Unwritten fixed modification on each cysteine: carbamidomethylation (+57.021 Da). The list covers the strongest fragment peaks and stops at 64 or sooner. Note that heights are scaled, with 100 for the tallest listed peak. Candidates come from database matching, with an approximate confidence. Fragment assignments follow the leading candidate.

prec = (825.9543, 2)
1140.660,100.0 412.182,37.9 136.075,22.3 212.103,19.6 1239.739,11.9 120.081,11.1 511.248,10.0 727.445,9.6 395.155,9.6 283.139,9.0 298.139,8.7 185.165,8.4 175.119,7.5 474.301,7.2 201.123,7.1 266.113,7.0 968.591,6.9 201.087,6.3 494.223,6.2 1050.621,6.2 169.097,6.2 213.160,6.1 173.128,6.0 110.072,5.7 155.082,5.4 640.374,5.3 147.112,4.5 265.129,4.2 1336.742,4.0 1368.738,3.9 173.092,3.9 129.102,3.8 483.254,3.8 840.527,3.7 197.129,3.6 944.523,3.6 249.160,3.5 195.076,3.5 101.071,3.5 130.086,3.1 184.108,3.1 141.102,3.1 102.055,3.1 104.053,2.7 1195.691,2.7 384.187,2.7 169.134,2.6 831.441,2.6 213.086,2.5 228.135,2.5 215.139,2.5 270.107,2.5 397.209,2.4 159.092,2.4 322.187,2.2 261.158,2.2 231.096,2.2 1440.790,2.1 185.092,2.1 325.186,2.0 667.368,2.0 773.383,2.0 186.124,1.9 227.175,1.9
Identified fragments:
175.12 y(1)
474.30 y(4)
944.52 y(8)
1140.66 y(10)
1239.74 y(11)
212.10 b(2)
283.14 b(3)
412.18 b(4)
511.25 b(5)
195.08 b(2)-NH3
265.13 b(3)-H2O
266.11 b(3)-NH3
395.16 b(4)-NH3
494.22 b(5)-NH3
184.11 a(2)
384.19 a(4)
483.25 a(5)
141.10 internal PA-CO
169.10 internal PA
169.13 internal VP-CO
173.09 internal AE-CO
173.13 internal IS-CO
185.17 internal VI-CO
197.13 internal VP
201.09 internal AE
201.12 internal IS
213.16 internal VI
298.14 internal PAE
397.21 internal PAEV
667.37 internal PVIELD
102.06 immonium E
Best match: NPAEVPVIELDISVR (confident)
Chemical formula: C73H123N19O24
Precursor mass error: -2.9 ppm
Explained intensity: 69%
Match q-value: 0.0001
Protein match: Titin isoform X1 (ttn.2, A0AC58GHF7)
Protein positions: 13790-13804
Taxon: Danio rerio
Measured neutral mass: 1649.894 Da

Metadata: Taxonomy: Danio rerio. Conditions of this sample: material: larval heads. Proteins were subjected to digestion with trypsin. Spectra were acquired on Q Exactive. Fragment peaks have been charge-reduced to 1+ wherever their charge could be determined.